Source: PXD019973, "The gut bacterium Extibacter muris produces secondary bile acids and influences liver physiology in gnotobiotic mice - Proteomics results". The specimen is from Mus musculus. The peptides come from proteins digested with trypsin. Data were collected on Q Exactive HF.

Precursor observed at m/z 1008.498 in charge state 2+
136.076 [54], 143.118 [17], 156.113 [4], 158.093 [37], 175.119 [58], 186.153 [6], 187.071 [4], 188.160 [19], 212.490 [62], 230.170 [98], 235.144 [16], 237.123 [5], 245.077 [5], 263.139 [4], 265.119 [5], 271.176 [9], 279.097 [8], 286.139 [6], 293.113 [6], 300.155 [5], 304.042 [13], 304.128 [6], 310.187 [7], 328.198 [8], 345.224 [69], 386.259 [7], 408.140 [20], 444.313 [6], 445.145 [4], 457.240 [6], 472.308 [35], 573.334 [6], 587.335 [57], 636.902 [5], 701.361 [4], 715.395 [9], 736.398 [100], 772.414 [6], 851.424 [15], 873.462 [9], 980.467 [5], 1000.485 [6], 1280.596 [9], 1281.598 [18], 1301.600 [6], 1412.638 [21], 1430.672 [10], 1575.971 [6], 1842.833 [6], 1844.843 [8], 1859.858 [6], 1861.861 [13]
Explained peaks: y1 +R at 175.12, y3 +GL at 345.22, y5 +VE at 573.33, y6 +Y at 736.40, y7 +D at 851.42, y8 +E at 980.47, y11 +GTY at 1301.60, b2 +NK(+229.16) at 472.31, b3 +D at 587.34, b4 +Q at 715.40, b5 +G at 772.41, b6 +T at 873.46, b9 +YED at 1280.60, y1-NH3 at 158.09, y2-NH3 at 271.18, y3-NH3 at 328.20, y4-NH3 at 457.24, y12-NH3 at 1412.64, a2 at 444.31, EG internal at 187.07, YV-CO internal at 235.14, TY-CO internal at 237.12, ED internal at 245.08, YV internal at 263.14, TY internal at 265.12, DY internal at 279.10, VEG internal at 286.14, YE internal at 293.11, EGL internal at 300.16, YED internal at 408.14, Imm-Y at 136.08, intact tag at 230.17
Interpretation: NK(+229.16)DQGTYEDYVEGLR, 99%
Calculated monoisotopic mass: 2014.9799 Da
Backbone bonds with an ion: 11 of 14
Protein: Myosin light polypeptide 6 (Myl6, Q60605)
Protein's organism: Mus musculus
Observed mass: 2014.981 Da
Order taken from the database: N1-K2, V11-E12, G13-L14